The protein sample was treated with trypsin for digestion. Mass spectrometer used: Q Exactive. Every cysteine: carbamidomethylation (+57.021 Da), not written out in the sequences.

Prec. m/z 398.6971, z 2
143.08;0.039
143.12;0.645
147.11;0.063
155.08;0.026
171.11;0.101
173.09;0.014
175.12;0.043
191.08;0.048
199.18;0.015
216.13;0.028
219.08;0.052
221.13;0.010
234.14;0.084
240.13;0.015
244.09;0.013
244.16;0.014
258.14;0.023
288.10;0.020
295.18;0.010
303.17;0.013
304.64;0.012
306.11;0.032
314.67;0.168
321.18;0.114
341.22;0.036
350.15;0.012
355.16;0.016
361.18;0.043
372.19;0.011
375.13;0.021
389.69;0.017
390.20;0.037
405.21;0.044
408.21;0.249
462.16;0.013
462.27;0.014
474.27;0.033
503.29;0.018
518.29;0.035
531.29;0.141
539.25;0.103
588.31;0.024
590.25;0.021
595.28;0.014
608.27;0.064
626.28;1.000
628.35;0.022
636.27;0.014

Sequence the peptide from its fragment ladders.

Charge 2+ and m/z 398.6971 put the neutral mass of the precursor at 795.380 Da.

y ions in order from the C-terminus, measured from water plus a proton (19.018):
y1 147.11: +128.09 = K
y2 234.14: +87.03 = S
y3 321.18: +87.04 = S
y4 408.21: +87.03 = S
y5 539.25: +131.04 = M
y6 626.28: +87.03 = S
Whole peptide (MH+) minus the last y ion: 170.11 = perhaps A + V, or G + L/I (order unknown)

Start at 1.007 (a proton) and follow the b series from the N-terminus:
b2 171.11: +170.10 = perhaps A + V, or G + L/I (order unknown)
b3 258.14: +87.03 = S

Sequence with mass gaps: [170.10]SMSSSK.

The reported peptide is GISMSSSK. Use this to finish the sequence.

GI accounts for the 170.10 gap (calc. 170.106).
Whole peptide: calculated 795.380 Da, measured 795.380.

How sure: 99%
Assigned peaks: {"a2": 143.12, "y1": 147.11, "b2": 171.11, "SM-CO internal": 191.08, "y2-H2O": 216.13, "SM internal": 219.08, "y2": 234.14, "b3-H2O": 240.13, "b3": 258.14, "SMS-H2O internal": 288.10, "y6-H2O^2": 304.64, "SMS internal": 306.11, "y3": 321.18, "y7-H2O^2": 361.18, "precursor-H2O^2": 389.69, "y4-H2O": 390.20, "y4": 408.21, "y5": 539.25, "y6-H2O": 608.27, "y6": 626.28}